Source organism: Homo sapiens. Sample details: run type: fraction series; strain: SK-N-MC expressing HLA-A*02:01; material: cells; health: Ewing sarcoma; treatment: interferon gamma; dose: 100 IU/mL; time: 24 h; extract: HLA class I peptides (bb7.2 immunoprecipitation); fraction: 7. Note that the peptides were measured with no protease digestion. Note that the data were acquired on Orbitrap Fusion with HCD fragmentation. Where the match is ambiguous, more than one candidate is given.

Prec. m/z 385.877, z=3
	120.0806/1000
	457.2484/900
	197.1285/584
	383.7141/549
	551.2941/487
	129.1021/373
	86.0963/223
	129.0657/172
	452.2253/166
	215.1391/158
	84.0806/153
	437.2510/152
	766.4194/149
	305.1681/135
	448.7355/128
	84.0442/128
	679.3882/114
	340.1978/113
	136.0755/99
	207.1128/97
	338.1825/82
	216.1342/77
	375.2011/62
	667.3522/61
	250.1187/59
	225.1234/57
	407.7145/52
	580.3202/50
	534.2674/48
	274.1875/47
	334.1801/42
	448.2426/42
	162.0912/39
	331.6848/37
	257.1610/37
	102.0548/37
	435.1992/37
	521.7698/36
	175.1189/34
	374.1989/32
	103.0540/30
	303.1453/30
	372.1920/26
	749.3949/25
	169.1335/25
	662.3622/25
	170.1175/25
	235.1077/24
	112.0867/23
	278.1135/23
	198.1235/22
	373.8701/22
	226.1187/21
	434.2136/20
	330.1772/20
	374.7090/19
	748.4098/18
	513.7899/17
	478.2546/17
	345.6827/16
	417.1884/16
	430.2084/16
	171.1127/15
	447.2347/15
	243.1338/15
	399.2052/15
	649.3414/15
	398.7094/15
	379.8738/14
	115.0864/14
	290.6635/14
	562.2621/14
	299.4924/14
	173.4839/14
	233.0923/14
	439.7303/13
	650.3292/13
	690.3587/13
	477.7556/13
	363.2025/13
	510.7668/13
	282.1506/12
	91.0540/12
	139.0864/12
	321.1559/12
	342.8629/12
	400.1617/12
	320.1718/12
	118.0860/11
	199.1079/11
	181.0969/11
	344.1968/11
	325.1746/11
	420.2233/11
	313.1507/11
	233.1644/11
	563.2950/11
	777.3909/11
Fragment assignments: y1 at 118.0860 | y2 at 274.1875 | y3 at 437.2510 | y4 at 551.2941 | y5 at 679.3882 | y5++ at 340.1978 | y6 at 766.4194 | y6++ at 383.7141 | y7++ at 457.2484 | y7+++ at 305.1681 | y8++ at 513.7899 | y8+++ at 342.8629 | b2 at 243.1338 | y2-NH3 at 257.1610 | y3-NH3 at 420.2233 | y4-NH3 at 534.2674 | y5-NH3 at 662.3622 | y5-NH3++ at 331.6848 | y6-H2O at 748.4098 | y6-NH3 at 749.3949 | y6-H2O++ at 374.7090 | y6-NH3++ at 375.2011 | y7-H2O++ at 448.2426 | y7-NH3++ at 448.7355 | b2-H2O at 225.1234 | b3-H2O at 372.1920 | b8-H2O++ at 510.7668 | a1 at 102.0548 | a2 at 215.1391 | precursor-H2O+++ at 379.8738 | internal SK-H2O at 198.1235 | internal FS-CO at 207.1128 | internal SK at 216.1342 | internal FS at 235.1077 | internal NY-CO at 250.1187 | internal NY at 278.1135 | internal YR at 320.1718 | internal SKN at 330.1772 | internal FSK at 363.2025 | internal NYR at 434.2136 | imm(E-H2O) at 84.0442 | imm(K-NH3) at 84.0806 | imm(L/I) at 86.0963 | imm(R-NH3) at 112.0867 | imm(F) at 120.0806 | imm(Y) at 136.0755
Candidate peptides:
- EIFSKNYRV (firm)
Modified residues: none
Chemical formula: C53H82N14O15
Bond coverage: 8 of 8
Protein: DNA-directed RNA polymerase III subunit RPC5 (POLR3E, Q9NVU0)
Location: 655-663
Measured neutral mass: 1154.609 Da
Order not shown by the fragments: none